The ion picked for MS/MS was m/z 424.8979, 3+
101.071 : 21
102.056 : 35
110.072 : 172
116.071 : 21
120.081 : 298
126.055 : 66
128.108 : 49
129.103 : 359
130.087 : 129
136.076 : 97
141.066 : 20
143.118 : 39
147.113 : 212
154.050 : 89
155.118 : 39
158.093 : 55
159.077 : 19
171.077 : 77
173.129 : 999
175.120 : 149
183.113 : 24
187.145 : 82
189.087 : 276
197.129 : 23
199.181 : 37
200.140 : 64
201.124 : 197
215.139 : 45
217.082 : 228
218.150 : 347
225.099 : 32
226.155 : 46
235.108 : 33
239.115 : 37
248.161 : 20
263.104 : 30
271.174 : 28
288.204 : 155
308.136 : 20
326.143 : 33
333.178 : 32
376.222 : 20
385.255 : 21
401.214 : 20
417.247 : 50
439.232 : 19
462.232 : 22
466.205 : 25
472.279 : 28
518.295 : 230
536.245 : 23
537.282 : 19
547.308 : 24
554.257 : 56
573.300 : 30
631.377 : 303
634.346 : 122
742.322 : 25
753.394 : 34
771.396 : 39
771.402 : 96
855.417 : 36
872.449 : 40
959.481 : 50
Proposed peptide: SLISTHSTIDAK (0.99)
Chemical formula: C54H93N15O20
Calculated mass: 1271.6721 Da
Explained intensity: 58%
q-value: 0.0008
Organism: Homo sapiens
Stretches of unproven order: S1-L2, T8-I9
Marked peaks: {"110.072": "H immonium", "129.103": "y1-H2O+", "130.087": "y1-NH3+", "147.113": "y1+", "171.077": "int. ST-H2O", "173.129": "a2+", "183.113": "b2-H2O+", "187.145": "int. TI-CO", "189.087": "int. ST", "197.129": "int. TI-H2O", "200.140": "y2-H2O+", "201.124": "b2+", "215.139": "int. TI", "218.150": "y2+", "225.099": "int. HS", "239.115": "int. TH", "333.178": "y3+", "439.232": "int. ISTH", "547.308": "y5+", "634.346": "y6+", "753.394": "y7-H2O+", "771.402": "y7+", "855.417": "y8-NH3+", "872.449": "y8+", "959.481": "y9+"}

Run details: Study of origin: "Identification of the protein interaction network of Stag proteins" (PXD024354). Sample from Homo sapiens. The study maps chromatin-bound STAG1 (SA1) interaction partners in HCT116 cells with and without acute auxin-induced RAD21 (cohesin) degradation. SA1 immunoprecipitations from untreated, auxin-treated, control siRNA and SA1 siRNA cells, plus IgG mock pulldowns, were compared by label-free quantification in three biological replicates. Experimental condition: strain: HCT116 RAD21-mAID-mClover OsTIR1; material: chromatin-bound protein immunoprecipitate. Cleaved with trypsin. The mass spectrometer was Q Exactive. Fragments with a clear isotope pattern were recalculated as singly charged ions.